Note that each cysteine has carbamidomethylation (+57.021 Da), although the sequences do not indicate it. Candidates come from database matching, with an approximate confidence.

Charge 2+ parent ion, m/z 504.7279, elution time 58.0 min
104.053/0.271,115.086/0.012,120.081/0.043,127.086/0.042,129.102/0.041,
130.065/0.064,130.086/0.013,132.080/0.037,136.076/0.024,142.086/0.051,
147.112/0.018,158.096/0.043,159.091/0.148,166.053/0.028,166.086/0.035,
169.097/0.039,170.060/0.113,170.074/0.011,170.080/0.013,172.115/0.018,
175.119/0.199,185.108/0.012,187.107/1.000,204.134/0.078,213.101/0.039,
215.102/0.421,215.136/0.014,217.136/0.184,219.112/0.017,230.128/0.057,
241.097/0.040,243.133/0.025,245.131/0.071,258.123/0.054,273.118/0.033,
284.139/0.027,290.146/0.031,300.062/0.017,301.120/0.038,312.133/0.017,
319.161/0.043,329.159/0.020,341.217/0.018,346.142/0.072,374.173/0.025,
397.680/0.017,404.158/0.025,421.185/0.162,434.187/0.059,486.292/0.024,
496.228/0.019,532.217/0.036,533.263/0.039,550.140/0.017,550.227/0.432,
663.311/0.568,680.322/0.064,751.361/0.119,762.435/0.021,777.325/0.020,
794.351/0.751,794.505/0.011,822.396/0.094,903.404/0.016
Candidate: DVMLEMDR 0.99
Chemical formula: C40H69N11O15S2
Calculated mass: 1007.4416 Da
Mass error: -0.4 ppm
Explained intensity: 71%
Source protein: Methyltransferase (AXG93_3791s1070, A0A176WNM5)
Precursor neutral mass: 1007.441 Da
Residues whose order the peaks leave open: D1-V2
Assignments: imm. M (104.05); y1 (175.12); a2 (187.11); b2 (215.10); internal ML-CO (217.14); internal LE (243.13); internal ML (245.13); y2-NH3 (273.12); y2 (290.15); b3 (346.14); internal MLE (374.17); y6 2+ (397.68); y3-NH3 (404.16); y3 (421.19); y4-H2O (532.22); y4 (550.23); y5 (663.31); y6-NH3 (777.33); y6 (794.35)
Probably mixed in: WAAFVDDGK [z=2] - y1 (147.11); y2 (204.13); b2 (258.12); y3 (319.16); b3 (329.16); y4 (434.19); y6 (680.32); y7 (751.36); y8 (822.40)

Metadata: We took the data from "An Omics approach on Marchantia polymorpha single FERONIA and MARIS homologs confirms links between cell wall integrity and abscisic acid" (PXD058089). Sample: Marchantia polymorpha. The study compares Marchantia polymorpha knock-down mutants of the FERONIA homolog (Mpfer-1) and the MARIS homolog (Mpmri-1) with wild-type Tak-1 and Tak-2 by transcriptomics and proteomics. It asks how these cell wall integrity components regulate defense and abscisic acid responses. Conditions of this sample: run type: fraction series; material: thallus with rhizoids; pooled conditions: Tak-1, Tak-2, Mpfer-1, Mpmri-1; extract: strong cation exchange fractionation; fraction: SCX fraction 5. Proteolytic enzyme: trypsin. Precursors were fragmented using HCD; instrument: Q Exactive Plus.